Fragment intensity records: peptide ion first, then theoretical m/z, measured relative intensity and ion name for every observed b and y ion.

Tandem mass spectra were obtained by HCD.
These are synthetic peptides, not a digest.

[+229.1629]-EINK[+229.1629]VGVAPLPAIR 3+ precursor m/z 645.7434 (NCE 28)
175.119[40] y1
359.213[13] b1
456.293[9] y4
472.297[30] b2
521.837[49] b5 2+
550.347[23] b6 2+
599.882[56] b7 2+
635.400[100] b8 2+
666.430[33] y6
675.445[5] y11 2+
683.927[7] b9 2+
732.467[12] y12 2+
737.467[17] y7
740.469[46] b10 2+
789.009[14] y13 2+
824.514[26] b12 2+
836.535[5] y8
881.056[10] b13 2+
893.557[17] y9
992.625[5] y10

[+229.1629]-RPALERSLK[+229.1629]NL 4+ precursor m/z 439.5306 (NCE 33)
132.102[39] y1
193.639[100] b1 2+
246.145[17] y2
318.201[47] b6 3+
334.226[14] b4 2+
347.212[14] b7 3+
386.271[33] b1
398.748[33] b5 2+
401.254[8] y8 3+
457.284[33] y10 3+
480.314[33] y6 2+
503.992[31] b9 3+
544.835[89] y7 2+
576.856[8] b8 2+
601.377[97] y8 2+
603.403[36] y3
636.896[36] y9 2+
685.422[89] y10 2+
803.519[8] y5

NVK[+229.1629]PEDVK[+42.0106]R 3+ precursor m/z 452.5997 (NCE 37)
175.119[30] y1
214.119[17] b2
286.192[17] b3 2+
345.224[7] y2
393.211[23] y6 2+
444.293[39] y3
559.320[35] y4
571.377[18] b3
571.840[59] y7 2+
621.374[2] y8 2+
688.362[29] y5
785.415[100] y6

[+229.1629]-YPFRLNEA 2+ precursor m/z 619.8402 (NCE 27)
219.098[2] y2
333.140[5] y3
393.234[100] b1
397.232[17] b4 2+
453.774[5] b5 2+
490.286[4] b2
510.795[10] b6 2+
575.316[72] b7 2+
602.326[7] y5
637.355[10] b3
846.447[76] y7

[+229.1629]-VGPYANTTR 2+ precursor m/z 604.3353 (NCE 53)
175.119[68] y1
276.167[18] y2
329.239[49] b1
377.214[9] y3
386.260[100] b2
483.313[6] b3
491.257[4] y4
562.294[6] y5
646.376[32] b4
717.413[10] b5
725.358[3] y6
822.410[1] y7
831.456[4] b6
879.432[4] y8

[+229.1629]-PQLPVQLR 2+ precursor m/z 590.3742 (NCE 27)
175.119[100] y1
288.203[9] y2
416.262[4] y3
455.282[27] b2
568.366[80] b3
612.383[48] y5
853.525[6] y7
892.545[24] b6
1005.629[26] b7

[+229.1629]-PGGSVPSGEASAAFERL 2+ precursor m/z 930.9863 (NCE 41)
132.102[6] y1
288.203[37] y2
384.244[17] b2
441.266[32] b3
528.298[99] b4
564.314[7] y4
627.366[100] b5
706.388[8] y6
793.420[6] y7
811.451[10] b7
864.457[24] y8
868.473[12] b8
997.515[15] b9
1050.521[6] y10
1137.553[9] y11
1155.584[8] b11
1234.606[27] y12
1534.750[5] y16

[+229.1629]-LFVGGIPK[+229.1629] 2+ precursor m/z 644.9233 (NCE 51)
343.254[100] b1
376.276[28] y1
473.328[75] y2
490.323[60] b2
586.413[1] y3
589.391[14] b3
646.413[29] b4
700.456[2] y5
703.434[24] b5

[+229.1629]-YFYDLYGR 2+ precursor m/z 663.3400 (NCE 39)
175.119[44] y1
232.140[11] y2
393.234[37] b1
395.204[9] y3
508.288[100] y4
540.302[24] b2
623.315[6] y5
703.365[9] b3
786.378[8] y6
818.392[83] b4
931.476[19] b5
933.446[14] y7
1094.540[3] b6

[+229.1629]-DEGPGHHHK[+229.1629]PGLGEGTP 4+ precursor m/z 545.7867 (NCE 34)
116.071[100] y1
217.118[4] y2
345.197[7] b1
411.701[7] b6 2+
474.240[7] b2
480.230[16] b7 2+
485.262[47] b9 3+
517.612[1] b10 3+
531.261[6] b3
536.620[9] b11 3+
548.760[13] b8 2+
574.314[15] b12 3+
593.321[15] b13 3+
636.336[29] b14 3+
655.343[57] b15 3+
685.335[8] b5
689.025[13] b16 3+
727.389[28] b9 2+
822.394[16] b6
959.453[4] b7
982.511[1] b15 2+
1096.512[1] b8

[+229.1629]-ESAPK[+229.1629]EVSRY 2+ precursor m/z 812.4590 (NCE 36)
359.213[70] b1
446.245[62] b2
486.300[9] b5 2+
517.282[76] b3
524.283[55] y4
550.821[39] b6 2+
554.322[26] y7 2+
589.840[15] y8 2+
600.355[21] b7 2+
633.356[44] y9 2+
643.871[15] b8 2+
721.922[73] b9 2+
971.593[14] b5
1100.635[29] b6
1107.636[94] y7
1178.673[40] y8
1265.705[100] y9
1286.736[25] b8

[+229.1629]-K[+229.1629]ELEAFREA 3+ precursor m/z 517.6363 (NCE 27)
294.218[21] b1 2+
358.739[100] b2 2+
415.281[30] b3 2+
479.802[73] b4 2+
515.321[100] b5 2+
588.855[42] b6 2+
593.304[27] y5
722.347[21] y6
835.431[21] y7